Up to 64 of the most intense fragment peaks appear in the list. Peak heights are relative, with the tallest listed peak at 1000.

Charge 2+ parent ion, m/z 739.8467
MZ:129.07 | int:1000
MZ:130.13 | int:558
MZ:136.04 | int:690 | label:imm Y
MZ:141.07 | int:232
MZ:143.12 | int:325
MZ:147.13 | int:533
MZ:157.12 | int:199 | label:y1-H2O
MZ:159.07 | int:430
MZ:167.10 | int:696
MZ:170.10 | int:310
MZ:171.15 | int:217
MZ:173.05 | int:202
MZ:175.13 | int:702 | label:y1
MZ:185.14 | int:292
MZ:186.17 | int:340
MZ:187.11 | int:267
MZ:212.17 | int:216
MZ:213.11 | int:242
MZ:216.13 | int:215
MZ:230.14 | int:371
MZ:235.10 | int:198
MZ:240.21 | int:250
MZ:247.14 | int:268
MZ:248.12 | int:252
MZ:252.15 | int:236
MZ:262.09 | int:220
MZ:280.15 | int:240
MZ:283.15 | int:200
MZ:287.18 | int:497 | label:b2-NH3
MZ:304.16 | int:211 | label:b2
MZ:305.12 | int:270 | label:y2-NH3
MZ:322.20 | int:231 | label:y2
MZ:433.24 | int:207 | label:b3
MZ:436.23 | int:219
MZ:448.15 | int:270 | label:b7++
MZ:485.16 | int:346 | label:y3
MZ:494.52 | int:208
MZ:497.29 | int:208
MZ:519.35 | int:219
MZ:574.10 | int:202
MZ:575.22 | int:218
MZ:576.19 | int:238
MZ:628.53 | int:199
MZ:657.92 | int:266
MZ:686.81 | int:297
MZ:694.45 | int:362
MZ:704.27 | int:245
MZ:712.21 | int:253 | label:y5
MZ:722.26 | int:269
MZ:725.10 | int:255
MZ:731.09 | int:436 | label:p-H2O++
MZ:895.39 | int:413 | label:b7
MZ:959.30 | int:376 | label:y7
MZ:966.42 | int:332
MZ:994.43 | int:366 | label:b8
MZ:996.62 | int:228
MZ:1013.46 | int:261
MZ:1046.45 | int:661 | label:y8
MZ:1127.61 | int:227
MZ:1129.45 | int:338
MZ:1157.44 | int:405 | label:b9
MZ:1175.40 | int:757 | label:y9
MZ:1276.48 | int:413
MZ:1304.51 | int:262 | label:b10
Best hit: FRESSC[Carbamidomethyl]QVYFR, very strong, 99%
PTMs: carbamidomethylation on C6; Chemical formula: C65H95N19O19S; Precursor error: +1.1 ppm; Matched intensity: 36%; Residues whose order the peaks leave open: F1-R2, S5-C6

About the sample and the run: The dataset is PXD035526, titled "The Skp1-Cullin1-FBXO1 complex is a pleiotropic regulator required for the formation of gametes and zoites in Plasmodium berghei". The sample material stems from Plasmodium berghei anka. Sample conditions: strain: ANKA; extract: anti-HA co-immunoprecipitation. Fragments were measured at unit resolution, so match them within 0.5 m/z.